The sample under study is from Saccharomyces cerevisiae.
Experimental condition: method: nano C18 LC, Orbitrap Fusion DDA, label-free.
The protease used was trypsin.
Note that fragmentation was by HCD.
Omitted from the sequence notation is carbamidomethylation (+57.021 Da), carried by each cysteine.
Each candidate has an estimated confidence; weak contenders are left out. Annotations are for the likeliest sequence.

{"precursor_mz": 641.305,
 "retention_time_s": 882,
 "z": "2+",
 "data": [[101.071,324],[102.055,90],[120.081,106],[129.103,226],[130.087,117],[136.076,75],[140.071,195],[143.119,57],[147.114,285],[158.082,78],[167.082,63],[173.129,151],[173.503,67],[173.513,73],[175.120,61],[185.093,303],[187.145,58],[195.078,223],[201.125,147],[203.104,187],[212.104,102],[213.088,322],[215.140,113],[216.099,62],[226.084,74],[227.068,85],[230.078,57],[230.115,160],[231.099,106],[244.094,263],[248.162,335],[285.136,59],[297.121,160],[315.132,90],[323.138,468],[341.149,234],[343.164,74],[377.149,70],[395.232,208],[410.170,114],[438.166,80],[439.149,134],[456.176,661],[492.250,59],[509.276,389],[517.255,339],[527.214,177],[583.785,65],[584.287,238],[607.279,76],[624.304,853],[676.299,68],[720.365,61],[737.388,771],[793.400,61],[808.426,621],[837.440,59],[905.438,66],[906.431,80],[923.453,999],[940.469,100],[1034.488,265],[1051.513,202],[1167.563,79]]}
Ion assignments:
101.071  Q immonium
102.055  a1
120.081  F immonium
129.103  y1-H2O
130.087  y1-NH3
147.114  y1
203.104  a2
212.104  int(TQ-H2O)
213.088  b2-H2O
216.099  int(QD-CO)
230.078  int(DN)
230.115  int(TQ)
231.099  b2
244.094  int(QD)
248.162  y2
315.132  int(QDA)
341.149  b3-H2O
343.164  int(LDN)
377.149  int(DNF)
395.232  y3
456.176  b4-H2O
492.250  y4-NH3
509.276  y4
517.255  y9-H2O^2
527.214  b5-H2O
607.279  y5-NH3
624.304  y5
720.365  y6-NH3
737.388  y6
808.426  y7
905.438  y8-H2O
906.431  y8-NH3
923.453  y8
1034.488  y9-NH3
1051.513  y9
Plausible peptides:
1. ETQDALDNFTK: 99%
Modifications: none
Elemental formula: C54H84N14O22
Theoretical neutral mass: 1280.5885 Da
Matched intensity: 72%
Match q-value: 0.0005
Source protein: Aminopeptidase 2, mitochondrial (APE2, P32454)
Observed mass: 1280.595 Da
Residues the ladder does not order: E1-T2